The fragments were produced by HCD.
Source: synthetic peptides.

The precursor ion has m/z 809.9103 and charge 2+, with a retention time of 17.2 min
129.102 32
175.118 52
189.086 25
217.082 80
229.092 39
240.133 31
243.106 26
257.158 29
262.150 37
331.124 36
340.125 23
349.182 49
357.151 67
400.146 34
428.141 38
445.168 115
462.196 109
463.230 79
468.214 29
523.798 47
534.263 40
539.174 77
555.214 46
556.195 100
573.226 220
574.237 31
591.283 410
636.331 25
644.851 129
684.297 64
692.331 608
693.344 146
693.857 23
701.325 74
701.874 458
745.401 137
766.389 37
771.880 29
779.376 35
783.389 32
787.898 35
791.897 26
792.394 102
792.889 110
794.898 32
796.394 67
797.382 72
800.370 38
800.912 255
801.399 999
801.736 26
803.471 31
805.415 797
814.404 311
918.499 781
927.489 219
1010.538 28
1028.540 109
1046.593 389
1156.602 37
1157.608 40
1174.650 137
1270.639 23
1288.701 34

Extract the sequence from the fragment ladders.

Charge 2+ and m/z 809.9103 put the neutral mass of the precursor at 1617.806 Da.

y ladder, read from the C-terminal end, beginning with water plus a proton (19.018):
y1 175.118: +156.100 = R
y2 262.150: +87.032 = S
y3 349.182: +87.032 = S
y4 463.230: +114.048 = N
y5 534.263: +71.033 = A
y6 591.283: +57.020 = G
y7 692.331: +101.048 = T
y8 805.415: +113.084 = L/I
y9 918.499: +113.084 = L/I
y10 1046.593: +128.094 = K
y11 1174.650: +128.057 = Q
y12 1288.701: +114.051 = N
From the end of the y ladder to the whole peptide (MH+): 330.11 = a gap of unknown composition

b series, read from the N-terminus, beginning at a proton (1.007):
b2 217.082: +216.075 = a gap consistent with D + T, or E + S
b3 331.124: +114.042 = N
b4 445.168: +114.044 = N
b5 573.226: +128.058 = Q
b6 701.325: +128.099 = K
b7 814.404: +113.079 = L/I
b8 927.489: +113.085 = L/I
b9 1028.540: +101.051 = T
b ion 1156.602: +128.062 = a gap consistent with Q, or A + G
b ion 1270.639: +114.037 = N
Remaining mass between the last b ion and MH+ - H2O: 330.16 = a gap of unknown composition

The steps fix [216.075 Da]NNQKLLTGANSSR, where a mass stands for residues that they leave open. Read L as L or I.

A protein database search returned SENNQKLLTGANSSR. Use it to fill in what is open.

216.075 = SE (calculated 216.075)
Calculated mass 1617.807 Da; observed 1617.806 Da.

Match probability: 99%
Labelled peaks: 801.399 [parent-NH3(2+)], 805.415 [y8], 918.499 [y9], 692.331 [y7], 701.874 [y13(2+)], 591.283 [y6], 1046.593 [y10], 814.404 [b7], 800.912 [parent-H2O(2+)], 573.226 [b5], 927.489 [b8], 1174.650 [y11], 644.851 [y12(2+)], 445.168 [b4], 1028.540 [b9], 556.195 [b5-NH3], 217.082 [b2], 463.230 [y4], 701.325 [b6], 797.382 [b7-NH3], 796.394 [b7-H2O], 357.151 [int(NNQ)], 684.297 [b6-NH3], 175.118 [y1], 349.182 [y3], 523.798 [y10(2+)], 555.214 [b5-H2O], 1157.608 [b11 M+1], 534.263 [y5], 229.092 [int(NN)], 428.141 [b4-NH3], 766.389 [y14(2+)], 262.150 [y2], 1156.602 [b11], 331.124 [b3], 1288.701 [y12], 257.158 [int(QK)], 243.106 [int(NQ)], 636.331 [y12-NH3(2+)], 189.086 [a2], 1270.639 [b12]